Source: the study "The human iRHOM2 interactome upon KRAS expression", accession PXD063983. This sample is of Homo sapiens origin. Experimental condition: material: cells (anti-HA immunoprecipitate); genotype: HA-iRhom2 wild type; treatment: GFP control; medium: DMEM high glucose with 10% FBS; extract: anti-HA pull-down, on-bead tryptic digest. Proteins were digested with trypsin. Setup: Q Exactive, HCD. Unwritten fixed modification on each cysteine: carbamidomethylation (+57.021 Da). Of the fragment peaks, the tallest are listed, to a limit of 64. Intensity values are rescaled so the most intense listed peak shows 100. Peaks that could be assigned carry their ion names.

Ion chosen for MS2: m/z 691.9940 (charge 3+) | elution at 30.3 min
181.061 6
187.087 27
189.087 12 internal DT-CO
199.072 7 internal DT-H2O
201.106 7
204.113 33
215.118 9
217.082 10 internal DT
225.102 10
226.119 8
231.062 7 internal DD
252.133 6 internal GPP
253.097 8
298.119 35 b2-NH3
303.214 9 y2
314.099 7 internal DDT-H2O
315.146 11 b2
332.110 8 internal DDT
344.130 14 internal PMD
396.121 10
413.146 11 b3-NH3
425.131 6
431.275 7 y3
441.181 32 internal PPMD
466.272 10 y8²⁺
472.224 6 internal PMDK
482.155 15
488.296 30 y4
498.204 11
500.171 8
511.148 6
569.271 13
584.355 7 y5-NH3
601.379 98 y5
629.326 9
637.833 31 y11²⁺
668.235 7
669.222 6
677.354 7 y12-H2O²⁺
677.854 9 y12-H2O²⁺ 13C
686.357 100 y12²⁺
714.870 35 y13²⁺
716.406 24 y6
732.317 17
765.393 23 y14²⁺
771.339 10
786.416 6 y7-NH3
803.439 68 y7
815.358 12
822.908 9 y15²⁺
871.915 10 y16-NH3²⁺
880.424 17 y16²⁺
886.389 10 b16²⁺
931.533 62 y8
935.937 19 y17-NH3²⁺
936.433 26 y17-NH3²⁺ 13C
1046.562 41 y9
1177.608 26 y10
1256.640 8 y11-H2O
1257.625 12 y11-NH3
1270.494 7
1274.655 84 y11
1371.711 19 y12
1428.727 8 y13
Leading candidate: WQDDTGPPMDKSDLGQKR - 99%
Formula: C87H136N26O31S
Monoisotopic mass: 2072.9586 Da
Error: +0.8 ppm
Matched intensity: 80%
Taxon: Homo sapiens
Precursor neutral mass: 2072.960 Da
Order not shown by the fragments: W1-Q2, K17-R18